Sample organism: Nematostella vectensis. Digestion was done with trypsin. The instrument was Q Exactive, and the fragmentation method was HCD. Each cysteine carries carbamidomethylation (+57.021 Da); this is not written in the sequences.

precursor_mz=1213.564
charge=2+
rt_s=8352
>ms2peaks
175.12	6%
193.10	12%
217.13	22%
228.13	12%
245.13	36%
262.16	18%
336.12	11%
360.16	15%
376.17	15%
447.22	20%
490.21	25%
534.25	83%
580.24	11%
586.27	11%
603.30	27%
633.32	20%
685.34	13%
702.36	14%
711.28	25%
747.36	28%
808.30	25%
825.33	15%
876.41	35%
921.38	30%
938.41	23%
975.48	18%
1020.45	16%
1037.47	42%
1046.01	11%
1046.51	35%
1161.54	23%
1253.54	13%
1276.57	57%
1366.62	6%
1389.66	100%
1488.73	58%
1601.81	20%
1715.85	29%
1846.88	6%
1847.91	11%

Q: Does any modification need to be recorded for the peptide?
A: Negative.

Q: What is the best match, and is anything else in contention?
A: GYDPFMNLVLDDAVENVSGNEK (prob. 90%)

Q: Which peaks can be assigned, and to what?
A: y4 at 447.22, y5 at 534.25, y6 at 633.32, y7 at 747.36, y8 at 876.41, y9 at 975.48, y10 at 1046.51, y11 at 1161.54, y12 at 1276.57, y13 at 1389.66, y14 at 1488.73, y15 at 1601.81, y16 at 1715.85, y17 at 1846.88, y19^2 at 1046.01, b3 at 336.12, b5 at 580.24, b6 at 711.28, b7 at 825.33, b8 at 938.41, b9 at 1037.47, b7-NH3 at 808.30, b8-NH3 at 921.38, b9-NH3 at 1020.45, a2 at 193.10, int PF-CO at 217.13, int NL at 228.13, int PF at 245.13, int DPF at 360.16, int PFM at 376.17, int PFMN at 490.21, int PFMNL at 603.30, int PFMNLV at 702.36

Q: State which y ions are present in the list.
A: y4, y5, y6, y7, y8, y9, y10, y11, y12, y13, y14, y15, y16, y17 and y19.

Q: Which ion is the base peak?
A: m/z 1389.66 is assigned as y13, that is, the last 13 residues (LDDAVENVSGNEK), charge 1+.